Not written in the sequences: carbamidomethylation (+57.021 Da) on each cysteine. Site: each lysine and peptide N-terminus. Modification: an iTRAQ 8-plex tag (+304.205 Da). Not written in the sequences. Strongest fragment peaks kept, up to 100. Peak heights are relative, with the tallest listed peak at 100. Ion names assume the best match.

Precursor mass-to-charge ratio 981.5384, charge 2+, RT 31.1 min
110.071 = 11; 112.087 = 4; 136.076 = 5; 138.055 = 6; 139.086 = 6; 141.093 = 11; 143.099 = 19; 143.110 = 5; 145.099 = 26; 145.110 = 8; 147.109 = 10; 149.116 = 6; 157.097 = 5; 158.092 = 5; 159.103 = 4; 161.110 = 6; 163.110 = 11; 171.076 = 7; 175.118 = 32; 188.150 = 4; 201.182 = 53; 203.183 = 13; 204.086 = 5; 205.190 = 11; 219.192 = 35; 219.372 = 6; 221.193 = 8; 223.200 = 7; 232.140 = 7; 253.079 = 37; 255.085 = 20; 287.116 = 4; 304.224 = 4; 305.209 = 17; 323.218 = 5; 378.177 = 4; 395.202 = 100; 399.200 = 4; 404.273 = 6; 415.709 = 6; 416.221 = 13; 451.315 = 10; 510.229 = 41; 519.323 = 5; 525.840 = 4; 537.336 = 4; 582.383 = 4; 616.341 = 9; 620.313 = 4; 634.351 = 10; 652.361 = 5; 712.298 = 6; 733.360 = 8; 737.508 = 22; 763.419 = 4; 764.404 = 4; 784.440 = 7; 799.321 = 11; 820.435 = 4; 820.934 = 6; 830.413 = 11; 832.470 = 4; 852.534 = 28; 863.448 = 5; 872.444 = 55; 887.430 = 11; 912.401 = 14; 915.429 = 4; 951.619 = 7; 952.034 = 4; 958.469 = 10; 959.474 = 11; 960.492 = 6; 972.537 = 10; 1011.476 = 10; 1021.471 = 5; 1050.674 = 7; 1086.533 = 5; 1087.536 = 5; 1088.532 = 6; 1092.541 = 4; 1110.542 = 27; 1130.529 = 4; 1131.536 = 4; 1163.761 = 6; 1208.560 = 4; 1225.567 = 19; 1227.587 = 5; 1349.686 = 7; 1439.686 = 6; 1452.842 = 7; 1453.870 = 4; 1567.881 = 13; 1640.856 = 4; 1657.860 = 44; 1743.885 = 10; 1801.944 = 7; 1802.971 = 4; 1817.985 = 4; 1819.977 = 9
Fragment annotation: 175.118 = y1 +R, 232.140 = y2 +G, 395.202 = y3 +Y, 510.229 = y4 +D, 712.298 = y6 +SD, 799.321 = y7 +S, 912.401 = y8 +L, 1011.476 = y9 +V, 1110.542 = y10 +V, 1225.567 = y11 +D, 737.508 = b1 +K, 852.534 = b2 +D, 951.619 = b3 +V, 1050.674 = b4 +V, 1163.761 = b5 +L, 1452.842 = b8 +SSD, 1567.881 = b9 +D, 784.440 = b9++, 158.092 = y1-NH3, 378.177 = y3-NH3, 1092.541 = y10-H2O, 972.537 = precursor-H2O++, 112.087 = R-NH3 immonium, 136.076 = Y immonium
Proposed peptides:
1. KDVVLSSDDYGR	99%
Modifications: only the fixed ones; Formula: C71[13C]14H140N22[15N]2O28; Theoretical neutral mass: 1961.0679 Da; Mass error: -2.9 ppm; Source protein: Spectrin alpha chain (C7M84_018870, A0A3R7LUE4); Observed mass: 1961.062 Da; Specificity: one end was not made by the enzyme; Residues whose order the peaks leave open: S7-D8

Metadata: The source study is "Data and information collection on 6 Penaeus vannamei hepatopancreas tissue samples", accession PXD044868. Source species: Penaeus vannamei. Conditions of this sample: material: hepatopancreas; treatment: white spot syndrome virus infection; time: 12 h post infection. The peptides come from proteins digested with trypsin. MS used: Q Exactive HF.